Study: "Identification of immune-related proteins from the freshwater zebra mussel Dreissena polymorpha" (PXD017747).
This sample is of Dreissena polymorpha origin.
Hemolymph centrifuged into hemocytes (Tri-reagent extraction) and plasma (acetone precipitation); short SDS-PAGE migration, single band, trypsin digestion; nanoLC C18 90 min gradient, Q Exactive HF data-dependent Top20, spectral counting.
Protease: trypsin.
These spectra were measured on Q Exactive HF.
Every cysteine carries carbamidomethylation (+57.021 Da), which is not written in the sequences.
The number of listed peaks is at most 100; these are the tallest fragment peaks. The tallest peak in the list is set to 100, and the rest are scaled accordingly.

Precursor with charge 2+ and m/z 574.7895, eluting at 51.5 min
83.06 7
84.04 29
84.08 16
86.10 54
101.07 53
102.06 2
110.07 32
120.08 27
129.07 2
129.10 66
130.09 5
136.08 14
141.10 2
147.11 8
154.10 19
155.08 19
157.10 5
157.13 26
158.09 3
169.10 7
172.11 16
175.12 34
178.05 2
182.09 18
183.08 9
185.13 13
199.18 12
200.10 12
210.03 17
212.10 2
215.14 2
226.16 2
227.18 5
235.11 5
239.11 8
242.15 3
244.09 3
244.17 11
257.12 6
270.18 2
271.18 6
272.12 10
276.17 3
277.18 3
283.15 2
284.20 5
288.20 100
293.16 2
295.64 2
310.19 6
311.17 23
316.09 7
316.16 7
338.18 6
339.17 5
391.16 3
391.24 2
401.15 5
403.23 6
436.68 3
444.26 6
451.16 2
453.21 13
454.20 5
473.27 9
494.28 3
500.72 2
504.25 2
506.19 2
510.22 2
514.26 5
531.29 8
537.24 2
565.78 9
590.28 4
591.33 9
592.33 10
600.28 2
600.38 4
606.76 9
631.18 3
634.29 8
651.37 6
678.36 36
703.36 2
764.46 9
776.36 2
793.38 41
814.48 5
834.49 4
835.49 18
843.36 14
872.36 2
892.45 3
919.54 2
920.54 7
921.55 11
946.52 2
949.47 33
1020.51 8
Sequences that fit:
1. QAGVDFQDIR, 0.99
PTMs: none
Molecular formula: C49H77N15O17
Matched intensity: 59%
Bond coverage: 9 of 9
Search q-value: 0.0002
From protein: Glutathione S-transferase (DPMN_004069, A0A9D4RVK1)
Protein's organism: Dreissena polymorpha
Order not shown by the fragments: none
Peak assignments: 84.04 is immonium Q-NH3, 86.10 is immonium L/I, 101.07 is a1, 120.08 is immonium F, 129.07 is internal AG, 129.10 is internal GV-CO, 157.10 is internal GV, 158.09 is y1-NH3, 172.11 is a2, 175.12 is y1, 182.09 is b2-H2O, 183.08 is b2-NH3, 200.10 is b2, 239.11 is b3-H2O, 244.09 is internal QD, 257.12 is b3, 271.18 is y2-NH3, 272.12 is internal GVD, 288.20 is y2, 338.18 is b4-H2O, 339.17 is b4-NH3, 391.16 is internal DFQ, 403.23 is y3, 453.21 is b5-H2O, 506.19 is internal DFQD, 514.26 is y4-NH3, 531.29 is y4, 565.78 is prec-H2O++, 600.28 is b6-H2O, 678.36 is y5, 776.36 is y6-NH3, 793.38 is y6, 843.36 is b8-H2O, 892.45 is y7, 949.47 is y8, 1020.51 is y9